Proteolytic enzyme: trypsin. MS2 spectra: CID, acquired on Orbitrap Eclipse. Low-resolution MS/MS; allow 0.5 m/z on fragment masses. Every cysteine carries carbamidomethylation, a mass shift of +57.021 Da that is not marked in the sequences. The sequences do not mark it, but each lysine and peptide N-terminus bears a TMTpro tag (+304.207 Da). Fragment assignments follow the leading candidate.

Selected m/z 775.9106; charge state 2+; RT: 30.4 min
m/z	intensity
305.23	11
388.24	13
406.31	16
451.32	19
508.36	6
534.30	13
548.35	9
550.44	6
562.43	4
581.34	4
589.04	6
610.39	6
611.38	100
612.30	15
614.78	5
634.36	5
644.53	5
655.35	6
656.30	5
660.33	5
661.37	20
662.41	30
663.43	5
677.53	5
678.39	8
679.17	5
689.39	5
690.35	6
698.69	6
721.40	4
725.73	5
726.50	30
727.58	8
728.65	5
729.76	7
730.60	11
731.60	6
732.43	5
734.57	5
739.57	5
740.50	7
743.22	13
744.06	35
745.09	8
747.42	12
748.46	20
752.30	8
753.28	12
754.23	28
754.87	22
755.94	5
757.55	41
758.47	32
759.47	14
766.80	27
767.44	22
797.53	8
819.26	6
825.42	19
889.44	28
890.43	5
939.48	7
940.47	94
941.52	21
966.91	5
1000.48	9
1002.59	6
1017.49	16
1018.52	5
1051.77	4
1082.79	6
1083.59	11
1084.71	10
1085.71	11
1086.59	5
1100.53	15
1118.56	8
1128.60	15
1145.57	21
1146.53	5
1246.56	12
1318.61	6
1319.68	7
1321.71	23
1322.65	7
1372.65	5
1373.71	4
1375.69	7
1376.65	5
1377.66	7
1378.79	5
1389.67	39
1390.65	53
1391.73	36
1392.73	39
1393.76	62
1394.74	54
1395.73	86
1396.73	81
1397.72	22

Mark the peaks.
451.32 [y1], 611.38 [y2], 726.50 [y3], 889.44 [y4], 1017.49 [y5], 1145.57 [y6], 406.31 [b1], 534.30 [b2], 662.41 [b3], 825.42 [b4], 940.47 [b5], 1100.53 [b6], 1000.48 [y5-NH3], 1128.60 [y6-NH3], 644.53 [b3-H2O], 1083.59 [b6-NH3], 634.36 [a3], 766.80 [precursor-H2O 2+], 612.30 [y2 iso1], 663.43 [b3 iso1], 727.58 [y3 iso1], 890.43 [y4 iso1], 941.52 [b5 iso1], 1018.52 [y5 iso1], 1146.53 [y6 iso1]

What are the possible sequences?
TQQYDCK
Match probability: 0.99
Not ruled out: n/a

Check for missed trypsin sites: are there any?
Count: 0.